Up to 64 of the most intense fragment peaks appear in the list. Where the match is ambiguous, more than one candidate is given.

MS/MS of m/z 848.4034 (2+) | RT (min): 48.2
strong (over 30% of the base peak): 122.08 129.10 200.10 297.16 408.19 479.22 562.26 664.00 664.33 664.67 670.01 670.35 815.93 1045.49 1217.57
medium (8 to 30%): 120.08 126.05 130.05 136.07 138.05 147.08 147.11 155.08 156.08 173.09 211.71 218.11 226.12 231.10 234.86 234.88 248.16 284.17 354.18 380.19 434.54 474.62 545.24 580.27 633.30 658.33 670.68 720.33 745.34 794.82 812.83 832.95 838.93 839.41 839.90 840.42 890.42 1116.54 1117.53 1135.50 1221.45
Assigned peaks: 156.08 = y1+ +H | 284.17 = y2+ +K | 633.30 = y5+ +GYE | 720.33 = y6+ +S | 1045.49 = y9+ +PLD | 1116.54 = y10+ +A | 1217.57 = y11+ +T | 408.19 = b4+ | 479.22 = b5+ +A | 580.27 = b6+ +T | 562.26 = b6-H2O+ | 380.19 = a4+ | 839.90 = p-NH3++ | 297.16 = internal PAQ | 136.07 = imm. Y
Best match: (-17.03)-QPAQATAPLDSGYEKH
Chance of being right: 99%
Next best: none in contention
Modifications: cyclisation to pyroglutamate on the N-terminus; Error: +1.3 ppm; Explained intensity: 34%; Backbone bonds with an ion: 8 of 15; From protein: Interleukin-27 receptor subunit alpha (IL27RA, Q6UWB1); Residues the ladder does not order: Q1-Q4, P8-D10, G12-E14

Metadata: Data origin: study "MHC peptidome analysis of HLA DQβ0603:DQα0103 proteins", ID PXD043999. Sample species: Homo sapiens. HLA class II DQB1*06:03:DQA1*01:03 proteins were purified from two EBV-transformed B cell lines and their bound peptides were identified by LC-MS/MS. The question is which HLA class I derived peptides are presented, in a line strongly reactive to a patient serum versus a weakly reactive one. Experimental condition: material: EBV-transformed B cell line, HLA-DQ peptidome. No enzymatic digestion preceded the measurement of these peptides. MS2 spectra: HCD, acquired on Q Exactive.